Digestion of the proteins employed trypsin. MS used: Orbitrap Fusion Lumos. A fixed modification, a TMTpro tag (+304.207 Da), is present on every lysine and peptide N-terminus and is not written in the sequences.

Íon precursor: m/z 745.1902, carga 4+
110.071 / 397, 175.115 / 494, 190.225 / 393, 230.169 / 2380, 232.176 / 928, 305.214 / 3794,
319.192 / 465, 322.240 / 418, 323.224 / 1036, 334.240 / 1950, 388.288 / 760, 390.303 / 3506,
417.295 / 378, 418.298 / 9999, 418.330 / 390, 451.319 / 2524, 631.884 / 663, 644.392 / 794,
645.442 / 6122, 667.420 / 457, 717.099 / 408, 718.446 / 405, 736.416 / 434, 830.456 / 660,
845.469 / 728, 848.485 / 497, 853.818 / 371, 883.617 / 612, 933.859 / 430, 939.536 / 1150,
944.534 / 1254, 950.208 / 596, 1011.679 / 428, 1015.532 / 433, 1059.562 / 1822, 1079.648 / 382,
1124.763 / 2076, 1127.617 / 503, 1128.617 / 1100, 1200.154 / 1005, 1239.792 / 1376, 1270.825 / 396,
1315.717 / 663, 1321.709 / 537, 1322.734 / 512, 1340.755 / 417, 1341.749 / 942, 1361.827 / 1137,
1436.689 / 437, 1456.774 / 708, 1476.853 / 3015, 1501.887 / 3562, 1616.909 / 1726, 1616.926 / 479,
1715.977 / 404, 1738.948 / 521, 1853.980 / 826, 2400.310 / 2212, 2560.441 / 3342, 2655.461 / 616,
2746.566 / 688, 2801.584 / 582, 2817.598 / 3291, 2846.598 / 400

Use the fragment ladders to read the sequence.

For precursor m/z 745.1902 and charge 4+: neutral mass 2976.732 Da.

y ladder as read from the C-terminus, with water plus a proton (19.018) as the base:
y1 451.319: +432.301 = K(+304.21)
y2 883.617: +432.298 = K(+304.21)
y3 1011.679: +128.062 = Q
y4 1124.763: +113.084 = L/I
y5 1239.792: +115.029 = D
y7 1501.887: +262.095 = a gap that may be D + F, or M + M (this step gives no order)
y8 1616.909: +115.022 = D
y9 1715.977: +99.068 = V
y ion 2560.441: +844.464 = a gap, not read here
Remaining mass between the last y ion and MH+: 417.30 = L/I with the terminal +304.21

b series | from N-terminus | start H+ (1.007):
b1 418.298: +417.291 = L/I with the terminal +304.21
b3 644.392: +226.094 = a gap that may be E + P (this step gives no order)
b ion 830.456: +186.064 = a gap that may be W, or A + D, or E + G (this step gives no order)
b ion 1361.827: +531.371 = a gap that may be K(+304.21) + V (this step gives no order)
b ion 1476.853: +115.026 = D
b ion 1738.948: +262.095 = a gap that may be D + F, or M + M (this step gives no order)
b ion 1853.980: +115.032 = D

b 830.456 plus y 1715.977 differs from the neutral mass plus two protons by 432.31 = K(+304.21)

Putting the steps together: L<226.094><186.064>KVD<262.095>DLQKK. This is not a full sequence. L is written for L/I.

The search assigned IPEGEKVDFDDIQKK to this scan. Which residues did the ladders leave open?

Gap 226.094 -> PE (226.095)
Gap 186.064 -> GE (186.064)
Gap 262.095 -> FD (262.095)
The whole peptide comes to 2976.728 Da, against 2976.732 measured.

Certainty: firm
Peak identities: 305.214 intact tag, 390.303 a(1), 418.298 b(1), 451.319 y(1), 631.884 b(6)^2, 644.392 b(3), 718.446 int GEKV, 830.456 b(5), 845.469 int PEGEK, 883.617 y(2), 944.534 int PEGEKV, 1011.679 y(3), 1124.763 y(4), 1239.792 y(5), 1361.827 b(7), 1476.853 b(8), 1501.887 y(7), 1616.909 y(8), 1715.977 y(9), 1738.948 b(10), 1853.980 b(11), 2560.441 y(14)